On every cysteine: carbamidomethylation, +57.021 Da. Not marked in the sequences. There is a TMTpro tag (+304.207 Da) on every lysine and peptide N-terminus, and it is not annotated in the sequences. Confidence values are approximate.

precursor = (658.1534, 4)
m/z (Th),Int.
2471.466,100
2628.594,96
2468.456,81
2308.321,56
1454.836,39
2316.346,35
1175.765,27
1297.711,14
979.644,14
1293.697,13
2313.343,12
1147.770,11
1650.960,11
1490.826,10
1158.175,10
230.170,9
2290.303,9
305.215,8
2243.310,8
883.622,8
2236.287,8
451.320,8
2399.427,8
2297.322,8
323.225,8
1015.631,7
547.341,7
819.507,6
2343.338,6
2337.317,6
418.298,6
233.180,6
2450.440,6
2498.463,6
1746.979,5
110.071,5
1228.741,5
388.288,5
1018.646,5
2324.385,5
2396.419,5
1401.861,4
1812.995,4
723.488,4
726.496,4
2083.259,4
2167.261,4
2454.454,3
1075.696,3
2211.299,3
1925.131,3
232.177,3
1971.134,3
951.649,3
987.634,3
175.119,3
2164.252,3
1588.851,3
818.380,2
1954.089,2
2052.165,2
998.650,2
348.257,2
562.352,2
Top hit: LEKPVPETEDKK (prob. 99%)
Elemental formula: C94[13C]28H205N19[15N]8O34
Precursor mass error: +0.0 ppm
Explained intensity: 21%
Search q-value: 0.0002
Precursor neutral mass: 2628.584 Da
What each peak is:
mz,ion
451.320,y1+
883.622,y2+
998.650,y3+
1228.741,y5+
1454.836,y7+
1650.960,y9+
2083.259,y10+
418.298,b1+
547.341,b2+
979.644,b3+
1175.765,b5+
1401.861,b7+
1746.979,b10+
951.649,a3+
1147.770,a5+
305.215,intact tag

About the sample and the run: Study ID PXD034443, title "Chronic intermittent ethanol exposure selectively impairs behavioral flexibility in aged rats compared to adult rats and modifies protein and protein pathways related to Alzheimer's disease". This one is from Rattus norvegicus. Sample details: material: hippocampus; time: aged (70 weeks old at start); tmt mix: ethanol gavage and water gavage rats; fraction: 7. Proteins were proteolysed with trypsin. Measured on Q Exactive HF.